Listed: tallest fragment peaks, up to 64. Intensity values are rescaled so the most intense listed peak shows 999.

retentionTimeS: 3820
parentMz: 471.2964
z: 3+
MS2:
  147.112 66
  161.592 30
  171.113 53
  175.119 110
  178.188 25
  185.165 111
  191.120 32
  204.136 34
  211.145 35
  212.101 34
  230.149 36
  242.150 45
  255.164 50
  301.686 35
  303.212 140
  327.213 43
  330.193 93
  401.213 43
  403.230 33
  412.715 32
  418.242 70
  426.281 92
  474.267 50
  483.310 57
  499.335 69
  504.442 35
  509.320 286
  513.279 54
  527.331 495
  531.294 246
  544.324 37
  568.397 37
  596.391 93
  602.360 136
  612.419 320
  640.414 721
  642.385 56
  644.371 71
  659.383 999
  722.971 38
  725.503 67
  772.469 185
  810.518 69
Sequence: RAVVTLIGAIDRK, probability 99%
Mods: none; Calculated mass: 1410.8671 Da; Explained intensity: 75%; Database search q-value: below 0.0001; Residues whose order the peaks leave open: R1-V3, A9-I10
Peak labels: 147.112: y1 +K, 303.212: y2 +R, 418.242: y3 +D, 602.360: y5 +AI, 301.686: y5^2, 659.383: y6 +G, 330.193: y6^2, 772.469: y7 +I, 327.213: b3 +RAV, 426.281: b4 +V, 527.331: b5 +T, 640.414: b6 +L, 810.518: b8 +IG, 401.213: y3-17, 509.320: b5-18, 255.164: b5-18^2, 499.335: a5, 612.419: a6, 171.113: internal AV, 242.150: internal IGA

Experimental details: In terms of species, the sample is from Cupriavidus metallidurans CH34. Sample conditions: medium: Tris-buffered mineral salt medium with sodium gluconate. The peptides come from proteins digested with trypsin. Spectra from Orbitrap Exploris 480, fragmentation method HCD.